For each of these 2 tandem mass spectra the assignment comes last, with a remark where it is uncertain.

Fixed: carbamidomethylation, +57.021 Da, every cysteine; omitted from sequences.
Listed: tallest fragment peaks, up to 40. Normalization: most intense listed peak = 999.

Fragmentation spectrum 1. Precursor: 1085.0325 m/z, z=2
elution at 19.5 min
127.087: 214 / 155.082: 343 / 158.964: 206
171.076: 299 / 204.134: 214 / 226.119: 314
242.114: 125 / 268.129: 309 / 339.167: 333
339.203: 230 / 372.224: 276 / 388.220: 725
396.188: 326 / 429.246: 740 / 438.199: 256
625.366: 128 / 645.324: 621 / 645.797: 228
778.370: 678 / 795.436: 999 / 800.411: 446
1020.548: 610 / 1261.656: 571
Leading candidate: GETGPSGPPGAP(ox)GAPGAP(ox)GPVGPAGK
Conf.: less likely
Measured neutral mass: 2168.050 Da
Peak assignments: 795.436 y9; 429.246 y5; 1020.548 y12; 1261.656 y15; 339.167 int(PSGP); 396.188 int(PGAP(ox)G); 226.119 int(PGA); 268.129 int(P(ox)GP); 372.224 y4; 204.134 y2; 625.366 y7; 242.114 int(GPS)

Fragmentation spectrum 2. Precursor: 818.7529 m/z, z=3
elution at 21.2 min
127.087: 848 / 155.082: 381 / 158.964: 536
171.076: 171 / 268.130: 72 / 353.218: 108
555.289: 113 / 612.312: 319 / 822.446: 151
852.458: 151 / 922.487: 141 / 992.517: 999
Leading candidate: GPPGSAGSPGKDGINGIP(ox)GPIGP(ox)P(ox)GPR
Conf.: less likely
Not ruled out: GPPGSAGSPGKDGINGIP(ox)GPIGPP(ox)GP(ox)R [less likely]
Localization is not certain.
Measured neutral mass: 2453.237 Da
Peak assignments, assuming the first: 992.517 y10; 127.087 a2; 155.082 b2; 612.312 y6; 171.076 int(P(ox)G); 822.446 y8; 922.487 y19^2; 555.289 y5; 268.130 int(P(ox)GP)

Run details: The peptides come from proteins digested with trypsin. The data come from Q Exactive.